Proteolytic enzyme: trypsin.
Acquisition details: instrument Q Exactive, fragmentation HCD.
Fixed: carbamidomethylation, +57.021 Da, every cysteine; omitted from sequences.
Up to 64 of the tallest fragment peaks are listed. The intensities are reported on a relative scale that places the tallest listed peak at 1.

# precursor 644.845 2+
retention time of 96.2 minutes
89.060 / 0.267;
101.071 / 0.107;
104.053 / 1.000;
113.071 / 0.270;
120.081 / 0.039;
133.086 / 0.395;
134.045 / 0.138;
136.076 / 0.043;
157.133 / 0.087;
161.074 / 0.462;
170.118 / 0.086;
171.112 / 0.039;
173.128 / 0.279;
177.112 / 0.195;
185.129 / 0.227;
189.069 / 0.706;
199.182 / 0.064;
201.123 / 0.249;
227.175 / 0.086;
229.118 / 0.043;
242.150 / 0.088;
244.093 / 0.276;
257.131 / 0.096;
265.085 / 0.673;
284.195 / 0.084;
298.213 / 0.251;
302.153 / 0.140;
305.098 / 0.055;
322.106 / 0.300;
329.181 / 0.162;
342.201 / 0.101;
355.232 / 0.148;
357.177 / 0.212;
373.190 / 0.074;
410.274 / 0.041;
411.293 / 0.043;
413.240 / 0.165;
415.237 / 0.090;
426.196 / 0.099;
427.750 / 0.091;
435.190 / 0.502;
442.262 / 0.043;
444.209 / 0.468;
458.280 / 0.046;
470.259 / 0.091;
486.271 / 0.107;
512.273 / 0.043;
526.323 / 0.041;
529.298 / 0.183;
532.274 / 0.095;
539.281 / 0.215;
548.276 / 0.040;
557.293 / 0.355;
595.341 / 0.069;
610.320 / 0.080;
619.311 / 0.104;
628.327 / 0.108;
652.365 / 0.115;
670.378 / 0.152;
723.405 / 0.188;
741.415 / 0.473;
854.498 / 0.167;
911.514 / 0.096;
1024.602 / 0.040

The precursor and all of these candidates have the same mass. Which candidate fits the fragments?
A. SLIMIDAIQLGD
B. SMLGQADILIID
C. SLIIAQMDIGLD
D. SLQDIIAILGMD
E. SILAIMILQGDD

Choice D (SLQDIIAILGMD).

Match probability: 0.99
Ion assignments: 101.071 Q immonium; 104.053 M immonium; 134.045 y1; 157.133 IA-28 internal; 161.074 GM-28 internal; 171.112 LG internal; 173.128 a2; 185.129 IA internal; 189.069 GM internal; 199.182 II-28 internal; 201.123 b2; 227.175 II internal; 229.118 DI internal; 242.150 LQ internal; 244.093 QD internal; 265.085 y2; 284.195 ILG internal; 298.213 IIA internal; 302.153 LGM internal; 322.106 y3; 329.181 b3; 342.201 DII internal; 355.232 AILG internal; 357.177 LQD internal; 411.293 IIAI internal; 413.240 DIIA internal; 415.237 ILGM internal; 426.196 b4-18; 435.190 y4; 444.209 b4; 470.259 LQDI internal; 529.298 a5; 539.281 b5-18; 548.276 y5; 557.293 b5; 619.311 y6; 652.365 b6-18; 670.378 b6; 723.405 b7-18; 741.415 b7; 854.498 b8; 1024.602 b10